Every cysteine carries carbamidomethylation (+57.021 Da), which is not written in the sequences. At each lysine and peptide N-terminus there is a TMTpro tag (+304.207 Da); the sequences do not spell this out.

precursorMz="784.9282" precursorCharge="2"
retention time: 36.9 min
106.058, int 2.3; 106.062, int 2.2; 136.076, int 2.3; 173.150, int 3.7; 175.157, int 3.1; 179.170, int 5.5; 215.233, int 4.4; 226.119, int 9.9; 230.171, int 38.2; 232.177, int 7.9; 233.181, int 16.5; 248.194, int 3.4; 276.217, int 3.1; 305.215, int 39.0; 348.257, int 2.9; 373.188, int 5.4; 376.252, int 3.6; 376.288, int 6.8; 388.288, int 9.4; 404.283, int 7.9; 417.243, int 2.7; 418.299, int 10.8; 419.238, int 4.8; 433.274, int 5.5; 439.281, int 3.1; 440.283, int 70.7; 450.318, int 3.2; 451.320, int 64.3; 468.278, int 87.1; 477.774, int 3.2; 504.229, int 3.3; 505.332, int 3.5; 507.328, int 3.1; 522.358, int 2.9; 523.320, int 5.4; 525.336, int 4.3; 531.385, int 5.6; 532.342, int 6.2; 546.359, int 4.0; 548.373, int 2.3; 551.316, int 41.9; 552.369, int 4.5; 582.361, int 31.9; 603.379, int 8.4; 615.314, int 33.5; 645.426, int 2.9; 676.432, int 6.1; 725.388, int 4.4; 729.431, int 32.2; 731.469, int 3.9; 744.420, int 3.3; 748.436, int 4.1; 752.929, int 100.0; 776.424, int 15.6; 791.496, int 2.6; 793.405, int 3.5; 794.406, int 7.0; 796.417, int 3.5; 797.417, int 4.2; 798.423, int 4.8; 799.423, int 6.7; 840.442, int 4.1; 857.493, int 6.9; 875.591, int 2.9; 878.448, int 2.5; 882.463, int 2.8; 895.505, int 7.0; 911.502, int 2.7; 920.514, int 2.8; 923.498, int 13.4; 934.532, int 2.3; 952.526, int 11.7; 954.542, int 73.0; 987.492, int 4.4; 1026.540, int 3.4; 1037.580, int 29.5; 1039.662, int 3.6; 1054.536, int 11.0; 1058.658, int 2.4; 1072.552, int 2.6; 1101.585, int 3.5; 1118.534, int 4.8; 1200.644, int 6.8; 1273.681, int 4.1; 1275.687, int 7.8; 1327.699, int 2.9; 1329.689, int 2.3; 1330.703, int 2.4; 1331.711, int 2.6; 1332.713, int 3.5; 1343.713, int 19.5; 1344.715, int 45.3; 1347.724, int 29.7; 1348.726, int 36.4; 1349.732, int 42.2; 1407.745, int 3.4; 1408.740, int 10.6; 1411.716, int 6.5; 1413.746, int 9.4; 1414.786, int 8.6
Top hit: YM[Oxidation]PQFMK (very strong, 99%)
Mods: oxidation on M2
Chemical formula: C60[13C]14H115N11[15N]4O17S2
Calculated mass: 1567.8388 Da
Share of listed intensity explained: 55%
Backbone bonds with an ion: 6 of 6
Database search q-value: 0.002
Species: Homo sapiens
Precursor neutral mass: 1567.842 Da
Order not fixed by the main ion series: none
Ions assigned: 136.076: imm. Y | 305.215: tag ion | 373.188: PQF internal | 440.283: a1 | 451.320: y1 | 468.278: b1 | 477.774: y5++ | 504.229: PQFM internal | 551.316: b2-CH4SO | 582.361: y2 | 615.314: b2 | 729.431: y3 | 752.929: p-CH4SO++ | 776.424: b4-CH4SO | 857.493: y4 | 923.498: b5-CH4SO | 954.542: y5 | 987.492: b5 | 1037.580: y6-CH4SO | 1054.536: b6-CH4SO | 1101.585: y6 | 1118.534: b6

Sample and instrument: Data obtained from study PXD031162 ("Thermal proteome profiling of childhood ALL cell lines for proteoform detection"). The sample material stems from Homo sapiens. Conditions of this sample: material: cells; health: childhood B cell precursor acute lymphoblastic leukemia; extract: soluble protein after heat treatment; fraction: 56. Protein digestion was performed with trypsin. MS2 spectra: HCD, acquired on Q Exactive HF.